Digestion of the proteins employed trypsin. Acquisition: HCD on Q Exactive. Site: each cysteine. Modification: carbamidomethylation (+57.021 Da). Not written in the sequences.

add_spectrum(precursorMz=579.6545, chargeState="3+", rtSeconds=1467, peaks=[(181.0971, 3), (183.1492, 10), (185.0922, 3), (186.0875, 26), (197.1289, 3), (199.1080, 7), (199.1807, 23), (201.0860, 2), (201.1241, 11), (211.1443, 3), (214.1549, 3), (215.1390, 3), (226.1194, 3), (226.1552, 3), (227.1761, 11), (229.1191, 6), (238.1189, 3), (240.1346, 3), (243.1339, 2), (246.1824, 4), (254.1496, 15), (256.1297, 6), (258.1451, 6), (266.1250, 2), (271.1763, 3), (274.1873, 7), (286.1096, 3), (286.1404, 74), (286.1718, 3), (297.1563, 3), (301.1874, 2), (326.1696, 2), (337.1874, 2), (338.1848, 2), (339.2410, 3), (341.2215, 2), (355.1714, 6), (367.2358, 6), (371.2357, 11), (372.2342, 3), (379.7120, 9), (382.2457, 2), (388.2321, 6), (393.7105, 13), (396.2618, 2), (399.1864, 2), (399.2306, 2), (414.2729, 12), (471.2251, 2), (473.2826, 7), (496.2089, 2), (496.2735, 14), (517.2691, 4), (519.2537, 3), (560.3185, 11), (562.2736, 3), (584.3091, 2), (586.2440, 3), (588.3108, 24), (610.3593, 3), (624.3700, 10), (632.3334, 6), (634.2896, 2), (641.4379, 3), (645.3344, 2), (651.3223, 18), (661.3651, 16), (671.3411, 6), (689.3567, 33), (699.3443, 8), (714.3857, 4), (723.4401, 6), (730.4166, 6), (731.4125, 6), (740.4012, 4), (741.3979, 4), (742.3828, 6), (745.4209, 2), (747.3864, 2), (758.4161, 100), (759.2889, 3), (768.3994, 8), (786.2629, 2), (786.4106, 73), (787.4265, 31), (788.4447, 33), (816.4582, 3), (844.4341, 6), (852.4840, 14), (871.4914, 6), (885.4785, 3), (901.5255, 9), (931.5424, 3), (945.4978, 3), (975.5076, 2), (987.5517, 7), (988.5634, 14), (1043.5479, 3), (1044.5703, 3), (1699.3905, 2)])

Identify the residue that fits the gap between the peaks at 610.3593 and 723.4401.
The spacing comes out at 113.0808. That corresponds to leucine or isoleucine (L/I), residue mass 113.0841.

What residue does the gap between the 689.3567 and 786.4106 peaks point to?
Between the peaks lies a gap of 97.0539, matching proline (P), for which the residue mass is 97.0528.

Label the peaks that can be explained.
y2 +VR (274.1873); y3 +N (388.2321); y4 +E (517.2691); y5 +A (588.3108); y6 +T (689.3567); y7 +P (786.4106); y7^2+ (393.7105); y8 +V (885.4785); b2 +VE (229.1191); b6 (610.3593); b7 +L (723.4401); b8 +E (852.4840); y6-H2O (671.3411); y7-H2O (768.3994); a2 (201.1241); internal PGV (254.1496); internal EVP (326.1696); internal PGVL (367.2358); internal KPGV (382.2457); internal PTAE (399.1864)

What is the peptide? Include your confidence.
VEKPGVLEVPTAENVR [99%]
Probable second peptide in the scan: LGDLPTSGQIR (2+), giving b3 (286.1404); y4 (473.2826); b5 (496.2735); y5 (560.3185); y6 (661.3651); y7 (758.4161); y10 (1043.5479)